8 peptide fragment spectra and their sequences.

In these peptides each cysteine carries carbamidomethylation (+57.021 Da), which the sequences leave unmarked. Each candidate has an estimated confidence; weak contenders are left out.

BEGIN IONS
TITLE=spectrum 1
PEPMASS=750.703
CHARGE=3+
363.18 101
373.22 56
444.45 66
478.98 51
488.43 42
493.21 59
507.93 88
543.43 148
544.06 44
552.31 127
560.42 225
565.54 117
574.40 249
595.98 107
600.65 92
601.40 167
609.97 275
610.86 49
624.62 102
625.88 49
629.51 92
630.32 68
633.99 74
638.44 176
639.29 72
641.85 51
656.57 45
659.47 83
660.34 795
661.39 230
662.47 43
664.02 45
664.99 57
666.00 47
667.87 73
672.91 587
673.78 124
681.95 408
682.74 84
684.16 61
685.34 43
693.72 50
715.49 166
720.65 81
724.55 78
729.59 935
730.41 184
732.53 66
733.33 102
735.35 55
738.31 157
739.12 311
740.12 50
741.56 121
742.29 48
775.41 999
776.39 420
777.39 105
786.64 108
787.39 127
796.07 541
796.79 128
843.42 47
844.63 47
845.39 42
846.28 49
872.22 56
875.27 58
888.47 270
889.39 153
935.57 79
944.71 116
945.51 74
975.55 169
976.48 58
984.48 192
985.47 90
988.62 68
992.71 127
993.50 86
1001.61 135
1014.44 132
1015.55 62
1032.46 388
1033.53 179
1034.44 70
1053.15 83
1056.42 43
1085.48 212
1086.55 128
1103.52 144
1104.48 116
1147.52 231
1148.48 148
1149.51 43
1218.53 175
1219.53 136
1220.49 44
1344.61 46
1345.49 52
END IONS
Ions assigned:
363.18: y3
660.34: y6
775.41: y7
888.47: y8
975.55: y9
1032.46: y10
1103.52: y11
552.31: y11++
633.99: y12++
1001.61: y18++
984.48: b8
1147.52: b9
574.40: b9++
1218.53: b10
609.97: b10++
638.44: b11++
681.95: b12++
738.31: b13++
796.07: b14++
844.63: b15++
944.71: b17++
507.93: y10-H2O++
543.43: y11-H2O++
629.51: b11-H2O++
1344.61: b12-H2O
672.91: b12-H2O++
729.59: b13-H2O++
843.42: a7
661.39: y6 M+1
776.39: y7 M+1
889.39: y8 M+1
976.48: y9 M+1
985.47: b8 M+1
1033.53: y10 M+1
1104.48: y11 M+1
1148.48: b9 M+1
1219.53: b10 M+1
Sequence: TFEELHNLYAGSLDPSLSEK
Confidence: 99%
Calculated monoisotopic mass: 2249.0852 Da
Backbone bonds with an ion: 10 of 19
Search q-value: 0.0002
Protein's organism: Ceratopteris richardii
Order not fixed by the main ion series: T1-F2, E3-L8, S16-L17, S18-K20

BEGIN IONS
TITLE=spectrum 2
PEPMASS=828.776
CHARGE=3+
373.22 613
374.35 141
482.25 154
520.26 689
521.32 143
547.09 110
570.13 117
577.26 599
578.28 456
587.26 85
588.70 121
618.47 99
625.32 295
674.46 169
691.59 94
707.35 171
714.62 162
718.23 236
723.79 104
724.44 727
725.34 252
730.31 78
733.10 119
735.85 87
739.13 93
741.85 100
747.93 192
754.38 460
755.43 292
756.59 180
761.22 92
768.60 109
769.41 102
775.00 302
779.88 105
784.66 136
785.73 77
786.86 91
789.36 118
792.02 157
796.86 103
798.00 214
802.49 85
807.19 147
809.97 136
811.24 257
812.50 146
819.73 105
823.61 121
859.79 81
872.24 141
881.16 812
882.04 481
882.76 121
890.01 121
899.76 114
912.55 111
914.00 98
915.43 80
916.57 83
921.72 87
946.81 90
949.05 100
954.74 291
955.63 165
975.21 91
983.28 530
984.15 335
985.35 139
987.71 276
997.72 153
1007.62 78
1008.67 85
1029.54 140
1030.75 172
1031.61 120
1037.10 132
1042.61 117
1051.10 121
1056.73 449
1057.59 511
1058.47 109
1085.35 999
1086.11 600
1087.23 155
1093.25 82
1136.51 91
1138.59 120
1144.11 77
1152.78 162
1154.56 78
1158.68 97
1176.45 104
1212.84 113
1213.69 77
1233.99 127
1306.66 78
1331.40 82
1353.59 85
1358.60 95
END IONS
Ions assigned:
373.22: y3
520.26: y4
577.26: y5
724.44: y6
1085.35: y21++
625.32: b6
754.38: b7
775.00: b16++
881.16: b18++
954.74: b19++
983.28: b20++
1056.73: b21++
707.35: y6-NH3
374.35: y3 M+1
521.32: y4 M+1
725.34: y6 M+1
755.43: b7 M+1
Sequence: SEVPVIEPAQLAAADGLVFGFPTR
Confidence: 90%
Calculated monoisotopic mass: 2483.3060 Da
Backbone bonds with an ion: 8 of 23
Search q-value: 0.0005
Protein's organism: Ceratopteris richardii
Order not fixed by the main ion series: S1-V3, P4-I6, P8-G16, L17-V18, P22-R24

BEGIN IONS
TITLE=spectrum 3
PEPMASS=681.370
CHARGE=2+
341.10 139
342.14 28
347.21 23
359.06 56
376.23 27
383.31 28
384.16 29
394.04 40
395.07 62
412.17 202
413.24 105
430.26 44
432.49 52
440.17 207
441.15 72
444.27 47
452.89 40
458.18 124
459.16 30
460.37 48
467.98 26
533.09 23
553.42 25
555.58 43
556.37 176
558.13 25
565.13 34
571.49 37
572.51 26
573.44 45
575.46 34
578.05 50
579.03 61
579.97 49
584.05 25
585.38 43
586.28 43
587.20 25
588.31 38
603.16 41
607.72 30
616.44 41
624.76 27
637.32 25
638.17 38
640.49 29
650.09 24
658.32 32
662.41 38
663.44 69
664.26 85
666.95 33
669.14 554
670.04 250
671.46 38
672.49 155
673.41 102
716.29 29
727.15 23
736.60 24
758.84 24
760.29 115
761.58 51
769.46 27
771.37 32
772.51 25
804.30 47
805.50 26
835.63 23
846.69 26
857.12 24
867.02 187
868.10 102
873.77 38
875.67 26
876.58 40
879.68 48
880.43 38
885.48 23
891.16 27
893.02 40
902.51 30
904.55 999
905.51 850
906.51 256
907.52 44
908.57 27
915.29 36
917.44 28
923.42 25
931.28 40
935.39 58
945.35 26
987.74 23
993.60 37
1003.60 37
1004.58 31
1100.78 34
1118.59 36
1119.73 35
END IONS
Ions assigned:
347.21: y3
460.37: y4
573.44: y5
904.55: y8
1003.60: y9
1118.59: y10
359.06: b3
458.18: b4
902.51: b8
556.37: y5-NH3
341.10: b3-H2O
440.17: b4-H2O
771.37: b7-H2O
672.49: prec-H2O++
459.16: b4 M+1
Sequence: ENDVPAYILSLK
Confidence: 99%
Calculated monoisotopic mass: 1360.7238 Da
Backbone bonds with an ion: 6 of 11
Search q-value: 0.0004
Protein's organism: Ceratopteris richardii
Order not fixed by the main ion series: E1-N2, P5-Y7, S10-K12

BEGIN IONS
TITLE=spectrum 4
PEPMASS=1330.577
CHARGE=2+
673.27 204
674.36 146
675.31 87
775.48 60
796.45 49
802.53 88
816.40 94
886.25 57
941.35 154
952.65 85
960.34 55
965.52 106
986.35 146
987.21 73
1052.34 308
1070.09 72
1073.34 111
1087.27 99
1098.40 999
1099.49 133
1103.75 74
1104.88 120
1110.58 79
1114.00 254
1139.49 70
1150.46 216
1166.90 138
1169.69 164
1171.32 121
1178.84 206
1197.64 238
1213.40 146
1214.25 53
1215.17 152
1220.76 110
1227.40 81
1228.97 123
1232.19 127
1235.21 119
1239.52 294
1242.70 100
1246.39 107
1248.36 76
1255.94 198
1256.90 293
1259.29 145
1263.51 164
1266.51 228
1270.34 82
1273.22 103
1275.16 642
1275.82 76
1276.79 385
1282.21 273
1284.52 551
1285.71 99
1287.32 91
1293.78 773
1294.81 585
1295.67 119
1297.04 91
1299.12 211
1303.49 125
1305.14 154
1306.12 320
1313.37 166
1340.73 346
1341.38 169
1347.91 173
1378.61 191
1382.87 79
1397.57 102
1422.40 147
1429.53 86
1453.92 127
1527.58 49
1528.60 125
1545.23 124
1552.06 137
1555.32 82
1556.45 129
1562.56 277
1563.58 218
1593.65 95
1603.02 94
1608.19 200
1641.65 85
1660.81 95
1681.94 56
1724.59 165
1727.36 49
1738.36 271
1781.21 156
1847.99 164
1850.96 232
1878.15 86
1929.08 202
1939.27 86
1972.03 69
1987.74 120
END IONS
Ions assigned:
673.27: y6
1098.40: y11
1213.40: y12
1284.52: y13
1397.57: y14
965.52: y20++
1263.51: b13
1562.56: b16
1987.74: b21
986.35: b10-H2O
1246.39: b13-NH3
1429.53: b15-H2O
1641.65: b17-H2O
1087.27: b11-H2O or y22++
1266.51: y13-H2O or y26++
1099.49: y11 M+1
1214.25: y12 M+1
1285.71: y13 M+1
1563.58: b16 M+1
Sequence: ESSPSDQSGETSAIADPGEAAPADQDK
Confidence: 90%
Calculated monoisotopic mass: 2659.1369 Da
Backbone bonds with an ion: 6 of 26
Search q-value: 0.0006
Protein's organism: Ceratopteris richardii
Order not fixed by the main ion series: E1-Q7, S8-A13, P17-A21, P22-K27

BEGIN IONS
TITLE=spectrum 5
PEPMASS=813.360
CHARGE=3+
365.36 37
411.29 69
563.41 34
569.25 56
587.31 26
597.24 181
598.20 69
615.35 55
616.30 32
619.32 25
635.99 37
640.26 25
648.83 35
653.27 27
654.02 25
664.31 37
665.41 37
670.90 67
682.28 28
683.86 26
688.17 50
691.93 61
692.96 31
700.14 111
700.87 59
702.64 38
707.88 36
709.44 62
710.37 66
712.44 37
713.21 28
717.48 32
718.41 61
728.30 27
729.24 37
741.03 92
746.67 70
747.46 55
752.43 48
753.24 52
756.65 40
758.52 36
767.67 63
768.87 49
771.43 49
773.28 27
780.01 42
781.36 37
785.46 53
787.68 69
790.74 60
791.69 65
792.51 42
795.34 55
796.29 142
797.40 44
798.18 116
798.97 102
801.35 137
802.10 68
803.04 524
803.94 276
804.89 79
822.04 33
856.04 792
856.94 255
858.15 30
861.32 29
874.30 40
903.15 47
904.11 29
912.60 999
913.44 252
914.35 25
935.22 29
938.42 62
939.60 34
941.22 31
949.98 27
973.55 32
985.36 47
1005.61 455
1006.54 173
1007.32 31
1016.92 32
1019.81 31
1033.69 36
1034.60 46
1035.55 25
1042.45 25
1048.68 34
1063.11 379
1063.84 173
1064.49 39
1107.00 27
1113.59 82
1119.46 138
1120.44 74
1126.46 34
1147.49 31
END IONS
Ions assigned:
796.29: y6
741.03: y12++
798.18: y13++
856.04: y14++
912.60: y15++
1005.61: y16++
1063.11: y17++
1119.46: y18++
615.35: b5
728.30: b6
597.24: b5-H2O
598.20: b5-H2O M+1
797.40: y6 M+1
Sequence: EALDWLDDNQNAEKEDFEEK
Confidence: 99%
Calculated monoisotopic mass: 2437.0557 Da
Backbone bonds with an ion: 8 of 19
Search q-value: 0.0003
Protein's organism: Ceratopteris richardii
Order not fixed by the main ion series: E1-A2, N9-K14, E15-K20

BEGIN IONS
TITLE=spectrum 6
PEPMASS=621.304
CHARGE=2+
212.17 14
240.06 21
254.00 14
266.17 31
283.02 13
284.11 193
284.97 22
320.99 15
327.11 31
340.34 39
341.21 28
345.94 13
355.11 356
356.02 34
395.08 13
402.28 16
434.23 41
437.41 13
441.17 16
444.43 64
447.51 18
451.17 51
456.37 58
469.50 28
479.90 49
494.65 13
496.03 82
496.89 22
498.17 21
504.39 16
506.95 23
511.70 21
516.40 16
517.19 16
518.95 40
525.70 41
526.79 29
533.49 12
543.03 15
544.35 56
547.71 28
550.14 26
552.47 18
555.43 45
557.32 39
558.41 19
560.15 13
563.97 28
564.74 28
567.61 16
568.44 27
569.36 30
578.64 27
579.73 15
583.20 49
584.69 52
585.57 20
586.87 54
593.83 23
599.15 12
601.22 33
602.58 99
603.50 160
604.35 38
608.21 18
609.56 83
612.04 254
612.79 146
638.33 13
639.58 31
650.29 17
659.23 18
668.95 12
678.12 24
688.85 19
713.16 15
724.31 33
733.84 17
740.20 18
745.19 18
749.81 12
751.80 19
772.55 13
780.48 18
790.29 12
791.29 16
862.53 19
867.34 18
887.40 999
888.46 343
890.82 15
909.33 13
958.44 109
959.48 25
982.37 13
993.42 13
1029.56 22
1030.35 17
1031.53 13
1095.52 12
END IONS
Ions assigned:
887.40: y9
958.44: y10
479.90: y10++
1029.56: y11
284.11: b3
355.11: b4
266.17: b3-H2O
434.23: b5-H2O
327.11: a4
612.04: prec-H2O++
356.02: b4 M+1
888.46: y9 M+1
959.48: y10 M+1
Sequence: DPAAPGEASLGEK
Confidence: 99%
Calculated monoisotopic mass: 1240.5935 Da
Backbone bonds with an ion: 3 of 12
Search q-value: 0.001
Protein's organism: Ceratopteris richardii
Order not fixed by the main ion series: D1-P2, P5-K13

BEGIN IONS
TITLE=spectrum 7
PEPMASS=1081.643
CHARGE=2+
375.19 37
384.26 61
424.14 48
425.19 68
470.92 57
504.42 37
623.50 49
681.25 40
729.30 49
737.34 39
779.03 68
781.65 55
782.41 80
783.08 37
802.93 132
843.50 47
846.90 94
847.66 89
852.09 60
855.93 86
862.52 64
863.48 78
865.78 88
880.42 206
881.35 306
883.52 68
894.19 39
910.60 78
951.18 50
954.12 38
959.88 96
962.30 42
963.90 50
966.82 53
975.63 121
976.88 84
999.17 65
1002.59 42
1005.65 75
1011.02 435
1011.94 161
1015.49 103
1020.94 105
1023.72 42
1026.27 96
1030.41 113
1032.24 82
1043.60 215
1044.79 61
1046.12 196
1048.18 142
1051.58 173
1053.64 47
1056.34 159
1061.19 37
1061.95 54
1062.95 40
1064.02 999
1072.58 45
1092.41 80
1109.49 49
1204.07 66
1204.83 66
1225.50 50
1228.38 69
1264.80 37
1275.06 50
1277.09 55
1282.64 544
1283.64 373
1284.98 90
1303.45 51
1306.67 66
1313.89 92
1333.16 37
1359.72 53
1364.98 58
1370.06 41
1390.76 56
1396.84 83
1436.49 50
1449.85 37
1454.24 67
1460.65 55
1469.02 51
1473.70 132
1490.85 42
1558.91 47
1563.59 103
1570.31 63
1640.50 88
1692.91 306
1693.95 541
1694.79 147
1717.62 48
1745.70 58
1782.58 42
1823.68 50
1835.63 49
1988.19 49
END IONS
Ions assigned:
1282.64: y12
1692.91: y16
846.90: y16++
975.63: y19++
880.42: b9
1988.19: b20
384.26: y3-NH3
1264.80: y12-H2O
1449.85: y14-NH3
862.52: b9-H2O
1283.64: y12 M+1
Sequence: IVTGVPEAIPLIGSSVVELLR
Confidence: 90%
Calculated monoisotopic mass: 2161.2722 Da
Backbone bonds with an ion: 4 of 20
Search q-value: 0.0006
Order not fixed by the main ion series: I1-V2, T3-V5, P6-I9, P10-L20

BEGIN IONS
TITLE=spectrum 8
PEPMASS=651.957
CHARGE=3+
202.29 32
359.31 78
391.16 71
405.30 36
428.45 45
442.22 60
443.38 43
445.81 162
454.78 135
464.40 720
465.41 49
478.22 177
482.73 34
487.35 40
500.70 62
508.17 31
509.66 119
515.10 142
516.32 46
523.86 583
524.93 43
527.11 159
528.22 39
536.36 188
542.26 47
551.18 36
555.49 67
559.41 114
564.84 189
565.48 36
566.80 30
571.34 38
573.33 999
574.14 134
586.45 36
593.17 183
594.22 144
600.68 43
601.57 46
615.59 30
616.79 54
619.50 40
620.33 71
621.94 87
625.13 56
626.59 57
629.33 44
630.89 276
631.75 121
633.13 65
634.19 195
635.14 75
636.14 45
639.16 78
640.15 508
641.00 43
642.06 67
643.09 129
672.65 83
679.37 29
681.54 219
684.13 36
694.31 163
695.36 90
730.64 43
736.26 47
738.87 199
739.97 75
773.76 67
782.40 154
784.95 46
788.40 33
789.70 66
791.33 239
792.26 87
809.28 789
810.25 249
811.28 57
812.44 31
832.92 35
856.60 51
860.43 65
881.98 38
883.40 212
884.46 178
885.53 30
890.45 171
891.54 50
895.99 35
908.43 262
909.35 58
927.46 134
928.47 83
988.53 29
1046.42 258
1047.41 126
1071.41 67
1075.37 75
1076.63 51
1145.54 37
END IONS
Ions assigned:
391.16: y3
478.22: y4
593.17: y5
694.31: y6
809.28: y7
908.43: y8
454.78: y8++
1071.41: y9
536.36: y9++
679.37: b6
736.26: b7
883.40: b8
442.22: b8++
1046.42: b9
523.86: b9++
1145.54: b10
573.33: b10++
630.89: b11++
681.54: b12++
738.87: b13++
782.40: b14++
832.92: b15++
890.45: b16++
791.33: y7-H2O
445.81: y8-H2O++
621.94: b11-H2O++
695.36: y6 M+1
810.25: y7 M+1
909.35: y8 M+1
1047.41: b9 M+1
Sequence: DQIHNAGFYVDTDSTDR
Confidence: 99%
Calculated monoisotopic mass: 1952.8500 Da
Backbone bonds with an ion: 11 of 16
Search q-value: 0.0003
Protein's organism: Ceratopteris richardii
Order not fixed by the main ion series: D1-A6

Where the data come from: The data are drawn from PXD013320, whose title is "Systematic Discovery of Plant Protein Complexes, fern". The sample comes from Ceratopteris richardii. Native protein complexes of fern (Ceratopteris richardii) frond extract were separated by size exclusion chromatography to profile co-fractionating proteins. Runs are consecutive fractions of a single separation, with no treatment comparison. Cleaved with trypsin. Instrument used: Orbitrap Fusion. Fragments were measured at unit resolution, so match them within 0.5 m/z.